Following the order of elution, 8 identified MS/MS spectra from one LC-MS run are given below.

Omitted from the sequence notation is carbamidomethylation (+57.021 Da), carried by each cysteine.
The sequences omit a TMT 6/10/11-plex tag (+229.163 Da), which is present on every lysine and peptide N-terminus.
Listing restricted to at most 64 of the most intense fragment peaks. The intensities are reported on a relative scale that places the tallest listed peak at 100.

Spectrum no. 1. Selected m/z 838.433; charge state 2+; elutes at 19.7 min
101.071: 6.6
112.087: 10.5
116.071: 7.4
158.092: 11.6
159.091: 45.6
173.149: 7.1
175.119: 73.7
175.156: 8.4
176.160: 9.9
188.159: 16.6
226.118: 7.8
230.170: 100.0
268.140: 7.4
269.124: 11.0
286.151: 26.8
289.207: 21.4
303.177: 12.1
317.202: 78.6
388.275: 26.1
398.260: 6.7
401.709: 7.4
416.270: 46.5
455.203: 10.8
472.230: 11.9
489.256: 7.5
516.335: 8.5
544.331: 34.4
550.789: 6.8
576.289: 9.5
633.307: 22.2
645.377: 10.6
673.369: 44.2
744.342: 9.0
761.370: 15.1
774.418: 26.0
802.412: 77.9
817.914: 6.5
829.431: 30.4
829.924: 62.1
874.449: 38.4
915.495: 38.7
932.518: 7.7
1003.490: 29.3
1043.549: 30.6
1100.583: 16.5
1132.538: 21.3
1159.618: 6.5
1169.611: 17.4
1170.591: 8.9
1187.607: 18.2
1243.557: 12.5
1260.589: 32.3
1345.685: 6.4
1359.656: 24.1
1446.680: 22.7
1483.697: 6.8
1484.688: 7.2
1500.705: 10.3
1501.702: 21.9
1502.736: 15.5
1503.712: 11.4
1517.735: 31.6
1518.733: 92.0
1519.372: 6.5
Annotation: 175.12 is y1 +R; 303.18 is y2 +Q; 489.26 is y3 +W; 576.29 is y4 +S; 633.31 is y5 +G; 761.37 is y6 +Q; 874.45 is y7 +L; 1003.49 is y8 +E; 1132.54 is y9 +E; 1260.59 is y10 +Q; 1359.66 is y11 +V; 317.20 is b1 +S; 416.27 is b2 +V; 544.33 is b3 +Q; 673.37 is b4 +E; 802.41 is b5 +E; 915.50 is b6 +L; 1043.55 is b7 +Q; 1100.58 is b8 +G; 1187.61 is b9 +S; 158.09 is y1-NH3; 286.15 is y2-NH3; 472.23 is y3-NH3; 744.34 is y6-NH3; 1243.56 is y10-NH3; 398.26 is b2-H2O; 1169.61 is b9-H2O; 1170.59 is b9-NH3; 289.21 is a1; 388.28 is a2; 516.34 is a3; 645.38 is a4; 774.42 is a5; 1159.62 is a9; 829.43 is parent-H2O++; 829.92 is parent-NH3++; 101.07 is Q immonium; 112.09 is R-NH3 immonium; 159.09 is W immonium; 230.17 is tag ion
Suggested sequence: SVQEELQGSWQR
P(correct): 99%
Modifications: only the fixed ones | Intensity explained: 77%

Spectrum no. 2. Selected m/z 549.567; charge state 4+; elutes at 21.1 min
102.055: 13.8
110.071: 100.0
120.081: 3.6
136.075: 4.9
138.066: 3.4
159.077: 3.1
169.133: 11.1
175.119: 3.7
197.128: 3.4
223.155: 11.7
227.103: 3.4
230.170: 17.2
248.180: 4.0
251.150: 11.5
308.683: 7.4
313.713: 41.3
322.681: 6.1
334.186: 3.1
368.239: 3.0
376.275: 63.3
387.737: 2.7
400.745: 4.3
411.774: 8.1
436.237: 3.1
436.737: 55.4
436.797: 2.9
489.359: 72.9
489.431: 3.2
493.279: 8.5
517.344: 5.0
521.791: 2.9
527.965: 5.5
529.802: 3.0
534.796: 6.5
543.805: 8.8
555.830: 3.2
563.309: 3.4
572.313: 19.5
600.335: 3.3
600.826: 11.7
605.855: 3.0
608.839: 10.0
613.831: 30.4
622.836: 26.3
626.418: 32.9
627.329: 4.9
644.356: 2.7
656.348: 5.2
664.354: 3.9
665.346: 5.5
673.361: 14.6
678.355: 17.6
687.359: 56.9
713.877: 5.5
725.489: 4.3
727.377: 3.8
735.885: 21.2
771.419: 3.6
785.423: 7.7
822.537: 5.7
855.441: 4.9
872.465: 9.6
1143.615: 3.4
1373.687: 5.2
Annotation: 376.28 is y1 +K; 489.36 is y2 +L; 626.42 is y3 +H; 313.71 is y3++; 725.49 is y4 +V; 822.54 is y5 +P; 411.77 is y5++; 605.86 is y9++; 644.36 is b3 +REE; 322.68 is b3++; 872.47 is b5 +ID; 436.74 is b5++; 493.28 is b6++ +L; 543.81 is b7++ +T; 1143.62 is b8 +G; 572.31 is b8++; 622.84 is b9++ +T; 687.36 is b10++ +E; 735.89 is b11++ +P; 785.42 is b12++ +V; 627.33 is b3-NH3; 855.44 is b5-NH3; 534.80 is b7-H2O++; 563.31 is b8-H2O++; 613.83 is b9-H2O++; 678.36 is b10-H2O++; 727.38 is b11-NH3++; 159.08 is internal TG; 169.13 is internal PV-CO; 197.13 is internal PV; 223.16 is internal HL-CO; 227.10 is internal EP; 251.15 is internal HL; 334.19 is internal PVH; 102.06 is E immonium; 110.07 is H immonium; 230.17 is tag ion
Suggested sequence: REEIDLTGTEPVHLK
P(correct): 99%
Modifications: only the fixed ones | Intensity explained: 84%

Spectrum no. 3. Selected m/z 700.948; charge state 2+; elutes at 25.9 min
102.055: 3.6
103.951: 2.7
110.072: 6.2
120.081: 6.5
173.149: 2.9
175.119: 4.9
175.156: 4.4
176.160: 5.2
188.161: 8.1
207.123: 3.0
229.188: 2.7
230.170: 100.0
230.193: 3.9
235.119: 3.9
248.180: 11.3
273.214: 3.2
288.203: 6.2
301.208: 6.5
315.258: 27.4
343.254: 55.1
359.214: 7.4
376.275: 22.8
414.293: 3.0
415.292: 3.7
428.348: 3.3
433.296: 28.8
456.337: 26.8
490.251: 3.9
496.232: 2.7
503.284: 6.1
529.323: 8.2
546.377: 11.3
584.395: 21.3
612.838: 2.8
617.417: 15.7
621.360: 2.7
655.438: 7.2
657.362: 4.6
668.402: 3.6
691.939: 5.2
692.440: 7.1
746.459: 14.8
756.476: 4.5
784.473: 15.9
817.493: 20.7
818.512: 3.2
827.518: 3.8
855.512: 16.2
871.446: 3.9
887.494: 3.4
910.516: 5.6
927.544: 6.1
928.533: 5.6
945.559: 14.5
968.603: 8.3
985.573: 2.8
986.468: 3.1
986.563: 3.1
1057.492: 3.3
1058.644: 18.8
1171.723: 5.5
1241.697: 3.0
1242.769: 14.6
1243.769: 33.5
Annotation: 376.28 is y1 +K; 433.30 is y2 +G; 546.38 is y3 +L; 617.42 is y4 +A; 746.46 is y5 +E; 817.49 is y6 +A; 945.56 is y7 +Q; 1058.64 is y8 +L; 343.25 is b1 +L; 456.34 is b2 +L; 584.40 is b3 +Q; 655.44 is b4 +A; 784.47 is b5 +E; 855.51 is b6 +A; 968.60 is b7 +L; 927.54 is y7-H2O; 928.53 is y7-NH3; 315.26 is a1; 428.35 is a2; 756.48 is a5; 827.52 is a6; 691.94 is parent-H2O++; 692.44 is parent-NH3++; 102.06 is E immonium; 230.17 is tag ion
Suggested sequence: LLQAEALGK
P(correct): 99%
Modifications: only the fixed ones | Intensity explained: 68%

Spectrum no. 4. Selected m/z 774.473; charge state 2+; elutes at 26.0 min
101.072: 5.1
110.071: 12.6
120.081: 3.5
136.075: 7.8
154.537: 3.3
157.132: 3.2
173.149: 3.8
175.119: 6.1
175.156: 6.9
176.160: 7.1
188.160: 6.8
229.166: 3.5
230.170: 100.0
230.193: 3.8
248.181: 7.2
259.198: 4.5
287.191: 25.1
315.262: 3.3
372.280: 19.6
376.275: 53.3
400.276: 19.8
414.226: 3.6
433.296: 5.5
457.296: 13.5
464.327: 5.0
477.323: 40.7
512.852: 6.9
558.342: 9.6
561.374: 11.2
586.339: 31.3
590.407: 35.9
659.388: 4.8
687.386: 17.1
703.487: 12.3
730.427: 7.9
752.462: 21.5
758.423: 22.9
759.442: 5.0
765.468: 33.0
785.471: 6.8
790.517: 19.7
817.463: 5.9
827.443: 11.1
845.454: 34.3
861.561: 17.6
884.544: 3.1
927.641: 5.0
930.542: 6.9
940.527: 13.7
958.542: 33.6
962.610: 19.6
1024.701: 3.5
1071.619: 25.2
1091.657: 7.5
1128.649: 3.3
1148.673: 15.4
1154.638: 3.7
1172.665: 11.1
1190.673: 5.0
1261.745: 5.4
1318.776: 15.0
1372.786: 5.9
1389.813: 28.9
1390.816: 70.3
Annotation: 376.28 is y1 +K; 477.32 is y2 +T; 590.41 is y3 +L; 703.49 is y4 +I; 790.52 is y5 +S; 861.56 is y6 +A; 962.61 is y7 +T; 1091.66 is y8 +E; 1148.67 is y9 +G; 1261.75 is y10 +L; 287.19 is b1 +G; 400.28 is b2 +L; 457.30 is b3 +G; 586.34 is b4 +E; 687.39 is b5 +T; 758.42 is b6 +A; 845.45 is b7 +S; 958.54 is b8 +I; 1071.62 is b9 +L; 1172.67 is b10 +T; 827.44 is b7-H2O; 940.53 is b8-H2O; 259.20 is a1; 372.28 is a2; 558.34 is a4; 659.39 is a5; 730.43 is a6; 817.46 is a7; 930.54 is a8; 765.47 is parent-H2O++; 230.17 is tag ion
Suggested sequence: GLGETASILTK
P(correct): 99%
Modifications: only the fixed ones | Intensity explained: 70%

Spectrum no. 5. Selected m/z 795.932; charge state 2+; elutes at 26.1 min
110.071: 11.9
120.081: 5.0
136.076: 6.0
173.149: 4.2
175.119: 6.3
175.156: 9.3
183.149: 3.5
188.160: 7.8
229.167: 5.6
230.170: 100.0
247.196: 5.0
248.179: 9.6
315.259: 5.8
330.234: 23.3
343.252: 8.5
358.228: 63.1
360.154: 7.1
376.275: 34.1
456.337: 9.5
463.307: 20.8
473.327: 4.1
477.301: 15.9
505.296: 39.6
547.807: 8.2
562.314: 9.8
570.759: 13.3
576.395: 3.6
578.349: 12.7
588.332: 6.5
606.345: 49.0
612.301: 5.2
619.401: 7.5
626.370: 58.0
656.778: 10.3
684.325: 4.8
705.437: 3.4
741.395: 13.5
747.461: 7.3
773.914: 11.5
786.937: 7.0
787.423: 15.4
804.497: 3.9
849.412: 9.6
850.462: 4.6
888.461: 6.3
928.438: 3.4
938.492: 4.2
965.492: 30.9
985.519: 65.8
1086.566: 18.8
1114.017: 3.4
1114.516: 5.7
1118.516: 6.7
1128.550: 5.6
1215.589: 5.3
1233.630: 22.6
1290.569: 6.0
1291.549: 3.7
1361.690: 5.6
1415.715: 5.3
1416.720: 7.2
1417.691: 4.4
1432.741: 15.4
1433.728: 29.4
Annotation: 376.28 is y1 +K; 463.31 is y2 +S; 626.37 is y3 +Y; 741.40 is y4 +D; 888.46 is y5 +F; 985.52 is y6 +P; 1086.57 is y7 +T; 1233.63 is y8 +F; 358.23 is b1 +Q; 505.30 is b2 +F; 606.35 is b3 +T; 850.46 is b5 +PF; 965.49 is b6 +D; 1128.55 is b7 +Y; 1215.59 is b8 +S; 588.33 is b3-H2O; 330.23 is a1; 477.30 is a2; 578.35 is a3; 787.42 is parent-NH3++; 360.15 is internal PFD; 120.08 is F immonium; 136.08 is Y immonium; 230.17 is tag ion
Suggested sequence: QFTPFDYSK
P(correct): 99%
Modifications: only the fixed ones | Intensity explained: 68%

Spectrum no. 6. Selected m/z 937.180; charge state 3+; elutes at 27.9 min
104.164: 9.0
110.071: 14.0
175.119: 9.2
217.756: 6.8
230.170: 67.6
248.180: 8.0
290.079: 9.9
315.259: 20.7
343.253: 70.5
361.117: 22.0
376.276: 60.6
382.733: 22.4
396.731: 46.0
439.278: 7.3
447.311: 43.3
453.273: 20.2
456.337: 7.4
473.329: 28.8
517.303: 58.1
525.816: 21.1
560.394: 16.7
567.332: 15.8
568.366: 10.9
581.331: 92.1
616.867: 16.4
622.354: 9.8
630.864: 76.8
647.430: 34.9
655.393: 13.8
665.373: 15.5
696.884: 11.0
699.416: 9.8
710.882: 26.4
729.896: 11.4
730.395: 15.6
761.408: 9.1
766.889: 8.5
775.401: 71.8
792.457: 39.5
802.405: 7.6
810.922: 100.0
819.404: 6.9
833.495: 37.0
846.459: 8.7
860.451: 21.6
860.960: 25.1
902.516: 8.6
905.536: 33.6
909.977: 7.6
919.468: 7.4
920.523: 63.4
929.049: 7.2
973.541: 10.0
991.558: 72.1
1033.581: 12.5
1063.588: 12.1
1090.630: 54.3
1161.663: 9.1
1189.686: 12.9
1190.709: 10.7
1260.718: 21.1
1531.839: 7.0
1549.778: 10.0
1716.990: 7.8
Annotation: 376.28 is y1 +K; 447.31 is y2 +A; 560.39 is y3 +L; 647.43 is y4 +S; 833.50 is y6 +GE; 920.52 is y7 +S; 991.56 is y8 +A; 1090.63 is y9 +V; 1189.69 is y10 +V; 343.25 is b1 +I; 568.37 is b3 +PQ; 655.39 is b4 +S; 792.46 is b5 +H; 396.73 is b5++; 905.54 is b6 +I; 453.27 is b6++; 1033.58 is b7 +Q; 517.30 is b7++; 1161.66 is b8 +Q; 581.33 is b8++; 1260.72 is b9 +V; 630.86 is b9++; 710.88 is b10++ +C; 1549.78 is b11 +E; 775.40 is b11++; 810.92 is b12++ +A; 860.45 is b13++ +V; 909.98 is b14++ +V; 902.52 is y7-H2O; 973.54 is y8-H2O; 622.35 is b9-NH3++; 766.89 is b11-NH3++; 802.41 is b12-NH3++; 315.26 is a1; 290.08 is internal CE; 361.12 is internal CEA; 110.07 is H immonium; 230.17 is tag ion
Suggested sequence: IPQSHIQQVCEAVVASGESLAK
P(correct): 99%
Modifications: only the fixed ones | Intensity explained: 81%

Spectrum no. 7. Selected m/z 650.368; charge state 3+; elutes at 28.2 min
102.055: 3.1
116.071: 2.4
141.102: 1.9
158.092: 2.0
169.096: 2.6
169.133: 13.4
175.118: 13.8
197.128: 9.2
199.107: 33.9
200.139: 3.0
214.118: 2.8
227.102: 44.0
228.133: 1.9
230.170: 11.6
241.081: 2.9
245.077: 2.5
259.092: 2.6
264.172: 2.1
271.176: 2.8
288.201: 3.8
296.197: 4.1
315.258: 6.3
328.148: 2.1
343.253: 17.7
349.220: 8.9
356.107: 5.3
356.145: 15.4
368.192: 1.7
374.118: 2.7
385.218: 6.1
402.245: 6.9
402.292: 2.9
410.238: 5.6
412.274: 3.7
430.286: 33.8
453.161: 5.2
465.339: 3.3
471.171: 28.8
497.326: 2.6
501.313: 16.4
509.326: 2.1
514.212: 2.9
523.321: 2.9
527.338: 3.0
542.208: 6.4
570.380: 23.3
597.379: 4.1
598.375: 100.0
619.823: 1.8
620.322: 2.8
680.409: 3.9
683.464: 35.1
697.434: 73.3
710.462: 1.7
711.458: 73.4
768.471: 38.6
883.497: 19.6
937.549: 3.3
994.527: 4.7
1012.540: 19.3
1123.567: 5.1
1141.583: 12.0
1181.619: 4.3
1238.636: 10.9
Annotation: 175.12 is y1 +R; 288.20 is y2 +I; 402.25 is y3 +N; 501.31 is y4 +V; 697.43 is y6 +PV; 349.22 is y6++; 768.47 is y7 +A; 883.50 is y8 +D; 1012.54 is y9 +E; 1141.58 is y10 +E; 1238.64 is y11 +P; 619.82 is y11++; 343.25 is b1 +L; 430.29 is b2 +S; 527.34 is b3 +P; 598.38 is b4 +A; 711.46 is b5 +L; 937.55 is b7 +PE; 1181.62 is b9 +ED; 158.09 is y1-NH3; 271.18 is y2-NH3; 385.22 is y3-NH3; 680.41 is y6-NH3; 994.53 is y9-H2O; 1123.57 is y10-H2O; 412.27 is b2-H2O; 509.33 is b3-H2O; 315.26 is a1; 402.29 is a2; 570.38 is a4; 683.46 is a5; 141.10 is internal PA-CO; 169.10 is internal PA; 169.13 is internal PV-CO; 197.13 is internal PV; 199.11 is internal PE-CO; 200.14 is internal NI-CO; 214.12 is internal VN; 227.10 is internal PE; 228.13 is internal NI; 241.08 is internal EE-H2O; 245.08 is internal ED; 259.09 is internal EE; 296.20 is internal PVV; 356.11 is internal EED-H2O; 356.15 is internal PEE; 374.12 is internal EED; 410.24 is internal PVVN; 471.17 is internal PEED; 523.32 is internal PVVNI; 542.21 is internal PEEDA; 102.06 is E immonium; 230.17 is tag ion; 620.32 is y11++ iso1
Suggested sequence: LSPALPEEDAPVVNIR
P(correct): 99%
Modifications: only the fixed ones | Intensity explained: 96%

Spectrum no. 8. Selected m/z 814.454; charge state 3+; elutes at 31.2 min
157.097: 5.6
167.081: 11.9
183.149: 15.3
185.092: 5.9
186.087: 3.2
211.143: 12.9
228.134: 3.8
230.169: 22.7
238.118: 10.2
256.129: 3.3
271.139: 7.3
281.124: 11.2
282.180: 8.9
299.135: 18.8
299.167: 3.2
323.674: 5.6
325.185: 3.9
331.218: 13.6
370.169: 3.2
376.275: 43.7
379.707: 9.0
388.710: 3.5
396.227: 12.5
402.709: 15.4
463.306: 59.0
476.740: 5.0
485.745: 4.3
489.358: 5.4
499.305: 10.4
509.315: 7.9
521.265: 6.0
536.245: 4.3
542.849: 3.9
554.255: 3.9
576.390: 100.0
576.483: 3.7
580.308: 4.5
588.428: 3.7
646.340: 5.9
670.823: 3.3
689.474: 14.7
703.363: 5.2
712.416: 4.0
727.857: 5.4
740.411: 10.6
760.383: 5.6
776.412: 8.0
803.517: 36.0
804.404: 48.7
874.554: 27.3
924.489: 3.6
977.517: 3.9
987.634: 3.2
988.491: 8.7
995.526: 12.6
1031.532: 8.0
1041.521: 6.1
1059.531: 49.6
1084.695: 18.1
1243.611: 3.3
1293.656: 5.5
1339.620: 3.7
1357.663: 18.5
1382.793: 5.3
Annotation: 376.28 is y1 +K; 463.31 is y2 +S; 576.39 is y3 +L; 689.47 is y4 +I; 803.52 is y5 +N; 874.55 is y6 +A; 987.63 is y7 +L; 1084.70 is y8 +P; 542.85 is y8++; 331.22 is b1 +T; 499.31 is b3 +PA; 646.34 is b4 +M(ox); 703.36 is b5 +G; 804.40 is b6 +T; 988.49 is b8 +PS; 1059.53 is b9 +A; 1243.61 is b11 +PS; 1357.66 is b12 +N; 740.41 is b6-CH4SO; 1041.52 is b9-H2O; 1293.66 is b12-CH4SO; 776.41 is a6; 1031.53 is a9; 157.10 is internal PS-CO; 167.08 is internal PS-H2O; 183.15 is internal PL-CO; 185.09 is internal PS; 186.09 is internal AN; 211.14 is internal PL; 228.13 is internal NI; 238.12 is internal GTP-H2O; 256.13 is internal GTP; 281.12 is internal PSN-H2O; 282.18 is internal PLA; 299.14 is internal PSN; 325.19 is internal NPL; 370.17 is internal APSN; 554.26 is internal PSAPSN; 580.31 is internal PSNPLA; 230.17 is tag ion
Suggested sequence: TPAM(ox)GTPSAPSNPLANILSK
P(correct): 99%
Modifications: oxidation on M4 | Intensity explained: 82%

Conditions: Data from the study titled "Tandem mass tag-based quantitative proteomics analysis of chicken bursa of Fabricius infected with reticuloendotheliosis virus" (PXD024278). The sample was taken from Gallus gallus. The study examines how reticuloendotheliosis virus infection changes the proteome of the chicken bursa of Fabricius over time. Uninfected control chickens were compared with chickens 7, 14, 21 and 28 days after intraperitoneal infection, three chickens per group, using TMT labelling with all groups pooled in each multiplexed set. Sample details: strain: specific-pathogen-free chicken; material: bursa of Fabricius; fraction: 8. The peptides result from digestion with trypsin. Fragmentation was carried out by HCD, with Q Exactive Plus as the instrument.